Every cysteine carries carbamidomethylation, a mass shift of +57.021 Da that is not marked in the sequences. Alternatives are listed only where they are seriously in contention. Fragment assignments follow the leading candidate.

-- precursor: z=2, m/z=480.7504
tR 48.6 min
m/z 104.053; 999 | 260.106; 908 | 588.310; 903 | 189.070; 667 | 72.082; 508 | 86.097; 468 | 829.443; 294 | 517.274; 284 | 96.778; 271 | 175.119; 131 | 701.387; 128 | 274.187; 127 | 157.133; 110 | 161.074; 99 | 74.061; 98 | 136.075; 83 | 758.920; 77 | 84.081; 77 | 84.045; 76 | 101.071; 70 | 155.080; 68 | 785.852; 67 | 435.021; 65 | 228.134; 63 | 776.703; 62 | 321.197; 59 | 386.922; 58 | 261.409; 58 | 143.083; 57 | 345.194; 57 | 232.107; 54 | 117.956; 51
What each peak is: imm(V) at 72.082; imm(E-H2O) at 84.045; imm(L/I) at 86.097; imm(M) at 104.053; a2 at 161.074; y1 at 175.119; b2 at 189.070; b3 at 260.106; y2 at 274.187; y4 at 517.274; y5 at 588.310; y6 at 701.387
Peptide: MGALANEVR [0.99]
Chemical formula: C39H69N13O13S
Intensity explained: 75%
From protein: Phenylalanine--tRNA ligase alpha subunit (pheS, P17921)
Protein positions: 57-65
Taxon: Bacillus subtilis
Precursor neutral mass: 959.486 Da
Residues the ladder does not order: M1-G2, N6-E7

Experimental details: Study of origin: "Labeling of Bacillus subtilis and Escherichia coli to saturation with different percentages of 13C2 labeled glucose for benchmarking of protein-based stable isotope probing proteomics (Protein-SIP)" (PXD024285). The study covers Escherichia coli and Bacillus subtilis subsp. subtilis 6051-HGW. Sample details: strain: ATCC 6051; material: cells; medium: Bacillus minimal medium with glucose; treatment: glucose-2-13C labeling; dose: 0% 13C2 glucose (natural abundance). The digestion used trypsin. The fragmentation method was HCD, and the measurements were made on Q Exactive Plus.